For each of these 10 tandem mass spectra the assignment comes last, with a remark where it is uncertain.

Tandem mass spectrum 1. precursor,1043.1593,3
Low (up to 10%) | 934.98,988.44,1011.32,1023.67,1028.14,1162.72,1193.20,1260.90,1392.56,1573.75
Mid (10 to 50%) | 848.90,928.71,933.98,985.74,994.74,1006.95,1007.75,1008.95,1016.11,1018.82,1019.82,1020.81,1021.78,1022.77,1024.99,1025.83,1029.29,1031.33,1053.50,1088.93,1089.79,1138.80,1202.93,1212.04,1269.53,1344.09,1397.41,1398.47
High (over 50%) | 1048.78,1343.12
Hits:
1. AGESVFDFVYDEADEDTFKPVDGKPPPR	0.60
What each peak is:
1343.12 y23²⁺
1269.53 y22²⁺
1088.93 y19²⁺
1212.04 y21²⁺
1019.82 y27³⁺ or b18²⁺
928.71 y24³⁺
1006.95 y18²⁺
1392.56 y24²⁺

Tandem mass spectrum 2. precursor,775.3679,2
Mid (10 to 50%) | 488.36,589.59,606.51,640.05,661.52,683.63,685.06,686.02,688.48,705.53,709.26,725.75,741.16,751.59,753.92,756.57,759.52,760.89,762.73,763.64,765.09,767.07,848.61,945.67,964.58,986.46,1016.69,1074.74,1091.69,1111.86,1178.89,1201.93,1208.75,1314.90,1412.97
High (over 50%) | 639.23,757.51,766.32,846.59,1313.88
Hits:
1. HVSDFNEFDLQAK	0.99
What each peak is:
1313.88 y11
766.32 parent-H2O²⁺
1314.90 y11 M+1
1091.69 b9
964.58 y8
1111.86 y9
1208.75 y10-H2O
1074.74 b9-NH3
1412.97 y12
683.63 b6-NH3

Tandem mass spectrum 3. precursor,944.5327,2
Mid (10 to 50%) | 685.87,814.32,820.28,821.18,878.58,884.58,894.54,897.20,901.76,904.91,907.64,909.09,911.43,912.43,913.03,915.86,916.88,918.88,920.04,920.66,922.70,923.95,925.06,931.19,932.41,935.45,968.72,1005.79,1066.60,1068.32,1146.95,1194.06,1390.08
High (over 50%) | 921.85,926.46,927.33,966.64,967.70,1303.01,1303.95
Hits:
1. KVEAASPVTPIQTPPQPK	0.60
What each peak is:
1303.01 y12
1303.95 y12 M+1
935.45 parent-H2O²⁺
1005.79 y9

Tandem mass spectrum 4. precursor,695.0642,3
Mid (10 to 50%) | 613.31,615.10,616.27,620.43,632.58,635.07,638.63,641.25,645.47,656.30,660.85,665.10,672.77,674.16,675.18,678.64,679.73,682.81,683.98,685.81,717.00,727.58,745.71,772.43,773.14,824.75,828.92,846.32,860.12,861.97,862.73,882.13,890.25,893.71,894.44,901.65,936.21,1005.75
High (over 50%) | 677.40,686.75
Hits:
1. AVQELWKPAVSELTLLASK	0.90
What each peak is:
632.58 y6
772.43 y14²⁺
638.63 y17³⁺
615.10 y12²⁺
745.71 y7
890.25 b16²⁺
828.92 y15²⁺
727.58 b6 or y7-H2O

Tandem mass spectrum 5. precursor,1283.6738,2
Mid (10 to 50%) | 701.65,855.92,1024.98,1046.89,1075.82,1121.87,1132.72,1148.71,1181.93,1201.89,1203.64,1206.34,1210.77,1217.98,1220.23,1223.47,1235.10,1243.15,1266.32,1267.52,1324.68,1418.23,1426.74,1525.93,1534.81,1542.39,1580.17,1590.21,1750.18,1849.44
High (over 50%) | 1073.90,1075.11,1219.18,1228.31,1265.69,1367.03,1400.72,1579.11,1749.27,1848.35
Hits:
1. SYGVNVVVGINVFATDTEAELAAVK	0.90
What each peak is:
1749.27 y17
1579.11 y15
1848.35 y18
1580.17 y15 M+1
1201.89 b12
1849.44 y18 M+1
1750.18 y17 M+1
1046.89 y10
701.65 y7 or b7-H2O

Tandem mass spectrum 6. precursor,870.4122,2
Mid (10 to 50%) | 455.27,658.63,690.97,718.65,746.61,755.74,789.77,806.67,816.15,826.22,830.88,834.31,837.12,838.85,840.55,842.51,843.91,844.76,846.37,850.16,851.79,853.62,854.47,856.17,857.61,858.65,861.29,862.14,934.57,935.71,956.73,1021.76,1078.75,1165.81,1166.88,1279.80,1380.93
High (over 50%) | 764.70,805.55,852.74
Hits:
1. VLFTNSGSESNDSQVR	0.99
What each peak is:
764.70 y14²⁺
805.55 y7
1078.75 y10
755.74 y14-H2O²⁺
1165.81 y11
1279.80 y12
934.57 y8
1166.88 y11 M+1
1380.93 y13
1021.76 y9
718.65 y6
690.97 y13²⁺
789.77 b8-NH3

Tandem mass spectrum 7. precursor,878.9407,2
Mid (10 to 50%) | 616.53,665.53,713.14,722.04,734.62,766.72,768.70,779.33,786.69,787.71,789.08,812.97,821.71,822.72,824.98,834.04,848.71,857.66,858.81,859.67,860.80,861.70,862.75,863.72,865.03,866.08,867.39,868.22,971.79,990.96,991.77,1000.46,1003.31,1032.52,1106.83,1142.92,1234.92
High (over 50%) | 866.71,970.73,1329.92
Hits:
1. FEFVQDIGSGNFGIAR	0.90
What each peak is:
861.70 b7-H2O or y9-NH3
1234.92 y12
1106.83 y11
821.71 y8
991.77 y10
734.62 y7
822.72 y8 M+1

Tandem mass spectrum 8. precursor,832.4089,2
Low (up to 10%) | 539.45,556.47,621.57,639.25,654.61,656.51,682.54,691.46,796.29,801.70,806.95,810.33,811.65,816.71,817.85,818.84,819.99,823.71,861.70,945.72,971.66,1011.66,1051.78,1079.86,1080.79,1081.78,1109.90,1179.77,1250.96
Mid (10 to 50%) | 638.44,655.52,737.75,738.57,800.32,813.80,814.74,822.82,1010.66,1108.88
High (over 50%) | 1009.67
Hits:
1. NEQLAVPSAFVEGM[+15.9949]R	0.60
What each peak is:
1009.67 y9
1010.66 y9 M+1
655.52 b6
1108.88 y10
638.44 b6-NH3
1179.77 y11
656.51 b6 M+1
1109.90 y10 M+1
556.47 b5
811.65 a8
539.45 b5-NH3
639.25 b6-NH3 M+1

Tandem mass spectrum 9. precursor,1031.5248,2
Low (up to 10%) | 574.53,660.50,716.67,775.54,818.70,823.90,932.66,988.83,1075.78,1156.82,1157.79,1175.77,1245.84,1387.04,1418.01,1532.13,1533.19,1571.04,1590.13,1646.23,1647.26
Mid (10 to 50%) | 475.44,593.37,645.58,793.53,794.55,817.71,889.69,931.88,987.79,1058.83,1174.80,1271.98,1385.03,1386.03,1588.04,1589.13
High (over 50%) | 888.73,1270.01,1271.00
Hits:
1. TVSEGGFDPNAVATAAVLQSK	0.99
What each peak is:
1270.01 y13
1271.00 y13 M+1
888.73 y9
931.88 y19²⁺
1385.03 y14
1386.03 y14 M+1
793.53 b8
889.69 y9 M+1
1174.80 b12
817.71 y8
1589.13 y16
987.79 y10
645.58 y6
475.44 y4
1058.83 y11
794.55 b8 M+1
1588.04 b17
988.83 y10 M+1
1175.77 b12 M+1
1646.23 y17
1590.13 y16 M+1
823.90 y17²⁺
818.70 y8 M+1
1245.84 b13
574.53 y5
1418.01 b15
716.67 y7
1532.13 y15
775.54 b8-H2O
1533.19 y15 M+1
1647.26 y17 M+1
1156.82 b12-H2O
1075.78 b11
660.50 b7-H2O

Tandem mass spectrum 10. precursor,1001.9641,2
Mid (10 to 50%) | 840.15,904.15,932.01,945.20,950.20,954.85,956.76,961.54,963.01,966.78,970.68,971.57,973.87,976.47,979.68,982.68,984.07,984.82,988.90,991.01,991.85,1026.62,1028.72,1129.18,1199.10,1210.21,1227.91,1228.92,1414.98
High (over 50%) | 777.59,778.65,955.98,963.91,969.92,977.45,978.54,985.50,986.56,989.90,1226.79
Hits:
1. VDSESAPQAEIVPQM[+15.9949]EEK	0.45
2. MAPQAQDRAGGSSEVAAGGDK	0.15
What each peak is under the best match:
989.90 y8
777.59 y6
1226.79 b12
991.01 y8 M+1
1414.98 y12
1227.91 b12 M+1

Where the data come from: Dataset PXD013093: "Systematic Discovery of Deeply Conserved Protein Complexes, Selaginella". The sample originates from Selaginella moellendorffii. Proteolysis: trypsin. Data acquired on Orbitrap Fusion Lumos. Expect fragment mass errors of up to 0.5 m/z.